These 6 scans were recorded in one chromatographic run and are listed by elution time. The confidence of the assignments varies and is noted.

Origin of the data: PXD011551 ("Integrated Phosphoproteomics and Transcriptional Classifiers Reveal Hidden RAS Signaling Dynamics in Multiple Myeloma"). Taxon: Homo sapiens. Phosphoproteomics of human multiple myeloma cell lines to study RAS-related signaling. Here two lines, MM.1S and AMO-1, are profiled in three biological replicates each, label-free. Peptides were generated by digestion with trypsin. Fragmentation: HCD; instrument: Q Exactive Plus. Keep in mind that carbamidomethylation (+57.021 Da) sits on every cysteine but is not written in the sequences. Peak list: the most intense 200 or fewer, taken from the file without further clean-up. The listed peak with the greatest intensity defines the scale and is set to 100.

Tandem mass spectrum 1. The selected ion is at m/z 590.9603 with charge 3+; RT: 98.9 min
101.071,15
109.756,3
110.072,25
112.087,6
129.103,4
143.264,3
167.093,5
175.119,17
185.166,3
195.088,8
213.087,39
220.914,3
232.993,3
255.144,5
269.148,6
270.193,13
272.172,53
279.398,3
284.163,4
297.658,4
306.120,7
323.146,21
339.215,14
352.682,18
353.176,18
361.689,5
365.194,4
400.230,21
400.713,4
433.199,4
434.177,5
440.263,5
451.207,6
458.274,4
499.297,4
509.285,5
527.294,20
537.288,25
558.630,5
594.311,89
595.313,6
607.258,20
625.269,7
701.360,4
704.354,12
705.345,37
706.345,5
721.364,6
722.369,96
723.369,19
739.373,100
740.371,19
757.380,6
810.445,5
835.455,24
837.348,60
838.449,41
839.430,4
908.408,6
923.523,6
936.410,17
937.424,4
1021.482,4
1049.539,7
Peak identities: 739.37 [b(7)-H3PO4], 722.37 [y(6)], 594.31 [y(5)], 837.35 [b(7)], 272.17 [y(2)], 838.45 [b(8)-H3PO4], 213.09 [PD internal], 705.35 [y(6)-NH3], 110.07 [immonium H], 537.29 [y(4)], 835.46 [y(7)], 323.15 [QGH internal], 400.23 [y(3)], 527.29 [b(5)-H3PO4], 607.26 [b(5)-H2O], 740.37 [b(7)-H3PO4 13C], 723.37 [y(6) 13C], 353.18 [y(6)-NH3²⁺], 175.12 [y(1)], 936.41 [b(8)], 101.07 [immonium Q], 339.22 [b(3)-H2O], 270.19 [b(2)], 195.09 [GH internal], 1049.54 [y(9)], 625.27 [b(5)], 269.15 [y(4)²⁺], 595.31 [y(5) 13C], 451.21 [QGHQ internal], 112.09 [immonium R-NH3], 440.26 [b(4)-H2O], 361.69 [y(6)²⁺], 167.09 [GH-CO internal], 255.14 [y(2)-NH3], 706.35 [y(6)-NH3 13C], 297.66 [y(5)²⁺], 701.36 [b(13)-H3PO4²⁺], 458.27 [b(4)]
Ranked matches:
  RLSTS[Phospho]PDVIQGHQPR, likely
  RLS[Phospho]TSPDVIQGHQPR, unlikely
Organism: Homo sapiens
Observed mass: 1769.859 Da

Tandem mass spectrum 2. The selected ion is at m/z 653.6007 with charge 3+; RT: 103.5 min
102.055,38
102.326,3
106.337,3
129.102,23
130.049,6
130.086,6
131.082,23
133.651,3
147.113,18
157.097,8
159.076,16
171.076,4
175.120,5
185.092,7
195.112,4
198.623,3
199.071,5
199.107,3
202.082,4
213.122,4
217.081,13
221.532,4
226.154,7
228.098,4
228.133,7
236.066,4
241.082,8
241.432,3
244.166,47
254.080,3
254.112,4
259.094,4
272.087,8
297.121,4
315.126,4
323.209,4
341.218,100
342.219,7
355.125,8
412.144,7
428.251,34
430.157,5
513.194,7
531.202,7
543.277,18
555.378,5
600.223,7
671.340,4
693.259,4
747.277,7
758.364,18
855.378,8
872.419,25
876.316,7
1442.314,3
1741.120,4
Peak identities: 341.22 [y(3)], 244.17 [y(2)], 102.06 [immonium E], 428.25 [y(4)], 872.42 [y(8)], 129.10 [y(1)-H2O], 131.08 [a(2)], 758.36 [y(7)], 147.11 [y(1)], 543.28 [y(5)], 159.08 [b(2)], 217.08 [DT internal], 855.38 [y(8)-NH3], 241.08 [EE-H2O internal], 157.10 [SP-CO internal], 747.28 [b(8)-H3PO4], 226.15 [y(2)-H2O], 185.09 [SP internal], 531.20 [b(6)-H3PO4], 342.22 [y(3) 13C], 876.32 [b(9)-H3PO4], 228.13 [LN internal], 130.09 [y(1)-NH3], 430.16 [b(5)-H3PO4], 199.07 [DT-H2O internal], 323.21 [y(3)-H2O], 259.09 [EE internal], 195.11 [PP internal], 228.10 [b(3)-H3PO4], 315.13 [b(4)-H3PO4], 202.08 [NS internal], 671.34 [y(6)]
Ranked matches:
  SAS[Phospho]SDTSEELNSQDSPPK, possible
  SASS[Phospho]DTSEELNSQDSPPK, unlikely
  SASSDTS[Phospho]EELNSQDSPPK, unlikely
  SASSDT[Phospho]SEELNSQDSPPK, unlikely
Organism: Homo sapiens
Observed mass: 1957.780 Da

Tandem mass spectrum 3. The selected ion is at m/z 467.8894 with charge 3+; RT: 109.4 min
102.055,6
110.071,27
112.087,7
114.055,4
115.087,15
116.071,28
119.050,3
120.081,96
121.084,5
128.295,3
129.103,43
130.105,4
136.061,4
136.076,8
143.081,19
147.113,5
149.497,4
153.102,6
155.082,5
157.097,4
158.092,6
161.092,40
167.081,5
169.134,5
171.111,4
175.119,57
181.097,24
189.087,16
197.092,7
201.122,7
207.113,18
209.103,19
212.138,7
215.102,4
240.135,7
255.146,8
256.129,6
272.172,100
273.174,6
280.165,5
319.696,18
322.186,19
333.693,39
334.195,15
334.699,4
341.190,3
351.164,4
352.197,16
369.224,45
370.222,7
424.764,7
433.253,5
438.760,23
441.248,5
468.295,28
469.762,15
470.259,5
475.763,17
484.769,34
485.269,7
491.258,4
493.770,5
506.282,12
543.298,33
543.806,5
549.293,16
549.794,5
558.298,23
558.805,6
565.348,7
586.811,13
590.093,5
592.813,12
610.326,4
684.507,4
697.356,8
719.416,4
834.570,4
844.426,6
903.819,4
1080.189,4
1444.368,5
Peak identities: 272.17 [y(2)], 120.08 [immonium F], 175.12 [y(1)], 161.09 [a(2)], 484.77 [y(9)-H3PO4²⁺], 543.30 [y(5)], 558.30 [y(10)-H3PO4²⁺], 189.09 [b(2)], 255.15 [y(2)-NH3], 112.09 [immonium R-NH3], 485.27 [y(9)-H3PO4²⁺ 13C], 558.81 [y(10)-H3PO4²⁺ 13C], 273.17 [y(2) 13C], 158.09 [y(1)-NH3], 441.25 [y(8)-H3PO4²⁺], 121.08 [immonium F 13C], 341.19 [y(3)-H2O]
Ranked matches:
  TSFSLS[Phospho]RPSSPR, unlikely
  TSFSLSRPSS[Phospho]PR, unlikely
  TSFS[Phospho]LSRPSSPR, unlikely
  TSFSLSRPS[Phospho]SPR, unlikely
Organism: Homo sapiens
Observed mass: 1400.646 Da

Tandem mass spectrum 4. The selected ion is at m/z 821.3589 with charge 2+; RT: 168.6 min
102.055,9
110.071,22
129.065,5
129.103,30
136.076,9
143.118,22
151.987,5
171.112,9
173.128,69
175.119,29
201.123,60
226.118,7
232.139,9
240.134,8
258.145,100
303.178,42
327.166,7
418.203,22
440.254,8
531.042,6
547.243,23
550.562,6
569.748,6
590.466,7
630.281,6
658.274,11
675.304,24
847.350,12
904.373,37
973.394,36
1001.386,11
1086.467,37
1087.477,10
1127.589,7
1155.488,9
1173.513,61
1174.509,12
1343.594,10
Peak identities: 258.15 [b(3)], 173.13 [a(2)], 1173.51 [y(12)-H3PO4], 201.12 [b(2)], 303.18 [y(3)], 904.37 [y(9)], 973.39 [y(10)-H3PO4], 175.12 [y(1)], 675.30 [y(6)], 547.24 [y(5)], 143.12 [LG-CO internal], 418.20 [y(4)], 847.35 [y(8)], 1174.51 [y(12)-H3PO4 13C], 658.27 [y(6)-NH3], 232.14 [y(2)], 171.11 [LG internal], 102.06 [immonium E], 240.13 [b(3)-H2O], 129.07 [AG internal]
Ranked matches:
  SLGLSLS[Phospho]GGDQEDAGR, confident
Modified residues: phosphorylation on S7
Organism: Homo sapiens
Observed mass: 1640.703 Da

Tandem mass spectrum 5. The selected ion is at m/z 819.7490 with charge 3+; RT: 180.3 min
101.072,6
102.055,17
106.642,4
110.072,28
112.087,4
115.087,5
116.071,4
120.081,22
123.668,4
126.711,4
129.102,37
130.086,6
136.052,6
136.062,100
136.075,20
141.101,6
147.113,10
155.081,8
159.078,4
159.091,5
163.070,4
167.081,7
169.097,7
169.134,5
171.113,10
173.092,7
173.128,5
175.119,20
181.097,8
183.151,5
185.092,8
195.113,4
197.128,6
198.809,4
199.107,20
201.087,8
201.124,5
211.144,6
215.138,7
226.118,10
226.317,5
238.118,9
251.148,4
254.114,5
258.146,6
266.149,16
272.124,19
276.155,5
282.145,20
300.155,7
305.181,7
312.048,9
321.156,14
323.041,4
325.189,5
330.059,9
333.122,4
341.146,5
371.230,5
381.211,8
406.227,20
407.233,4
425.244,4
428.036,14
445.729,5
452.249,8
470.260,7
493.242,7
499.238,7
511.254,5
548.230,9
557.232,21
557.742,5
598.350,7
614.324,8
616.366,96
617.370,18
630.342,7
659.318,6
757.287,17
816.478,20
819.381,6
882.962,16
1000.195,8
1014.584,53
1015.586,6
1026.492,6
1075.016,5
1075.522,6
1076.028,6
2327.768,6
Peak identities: 616.37 [y(6)], 1014.58 [y(10)], 129.10 [y(1)-H2O], 816.48 [y(8)], 282.15 [PSP internal], 406.23 [y(4)], 617.37 [y(6) 13C], 266.15 [APP internal], 226.12 [b(3)], 147.11 [y(1)], 300.16 [PTT internal], 470.26 [PGTTL internal], 305.18 [y(3)], 598.35 [y(6)-H2O], 130.09 [y(1)-NH3], 1015.59 [y(10) 13C], 101.07 [a(2)], 201.12 [y(2)-NH3], 407.23 [y(4) 13C]
Ranked matches:
  GAPPAGTS[Phospho]PSPGTTLAPTTVPITSAK, possible
  GAPPAGTSPS[Phospho]PGTTLAPTTVPITSAK, unlikely
  GAPPAGTSPSPGTT[Phospho]LAPTTVPITSAK, unlikely
  GAPPAGT[Phospho]SPSPGTTLAPTTVPITSAK, unlikely
Organism: Homo sapiens
Observed mass: 2456.225 Da

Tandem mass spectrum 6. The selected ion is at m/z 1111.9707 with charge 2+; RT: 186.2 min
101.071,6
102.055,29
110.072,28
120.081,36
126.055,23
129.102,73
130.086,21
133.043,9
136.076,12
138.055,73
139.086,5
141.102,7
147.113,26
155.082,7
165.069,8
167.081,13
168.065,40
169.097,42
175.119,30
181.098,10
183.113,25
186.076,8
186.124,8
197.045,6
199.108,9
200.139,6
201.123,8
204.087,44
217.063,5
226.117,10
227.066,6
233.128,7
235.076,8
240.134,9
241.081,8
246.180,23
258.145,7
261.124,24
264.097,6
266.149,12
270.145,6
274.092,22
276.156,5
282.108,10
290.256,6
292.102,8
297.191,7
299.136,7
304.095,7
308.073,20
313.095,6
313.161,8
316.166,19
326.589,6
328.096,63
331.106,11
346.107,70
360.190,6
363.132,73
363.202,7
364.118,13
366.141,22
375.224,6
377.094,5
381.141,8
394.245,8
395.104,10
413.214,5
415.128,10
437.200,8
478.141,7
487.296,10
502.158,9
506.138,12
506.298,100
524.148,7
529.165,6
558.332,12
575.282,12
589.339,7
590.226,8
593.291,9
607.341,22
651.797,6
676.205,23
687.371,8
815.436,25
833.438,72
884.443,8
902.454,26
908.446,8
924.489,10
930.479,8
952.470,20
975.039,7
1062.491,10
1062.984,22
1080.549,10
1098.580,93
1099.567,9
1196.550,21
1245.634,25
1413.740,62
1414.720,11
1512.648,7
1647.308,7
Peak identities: 506.30 [y(4)], 1098.58 [y(10)-H3PO4], 129.10 [y(1)-H2O], 833.44 [y(7)], 346.11 [b(3)-H2O], 1413.74 [y(13)-H3PO4], 120.08 [immonium F], 102.06 [a(1)], 902.45 [y(8)-H3PO4], 147.11 [y(1)], 1245.63 [y(11)-H3PO4], 815.44 [y(7)-H2O], 246.18 [y(2)], 1062.98 [precursor-H3PO4²⁺], 607.34 [y(5)], 1196.55 [y(10)], 130.09 [y(1)-NH3], 316.17 [PAF internal], 364.12 [b(3)], 136.08 [immonium Y], 506.14 [b(4)-H2O], 395.10 [SM[Oxidation]C internal], 133.04 [immonium C(cam)], 590.23 [PVS[Phospho]PE internal], 589.34 [y(5)-H2O], 524.15 [b(4)], 360.19 [PYV internal], 270.15 [TPA internal], 377.09 [SM[Oxidation]C-H2O internal]
Ranked matches:
  ESM[Oxidation]CSTPAFPVS[Phospho]PETPYVK, confident
Modified residues: oxidation on M3 and phosphorylation on S12
Organism: Homo sapiens
Observed mass: 2221.927 Da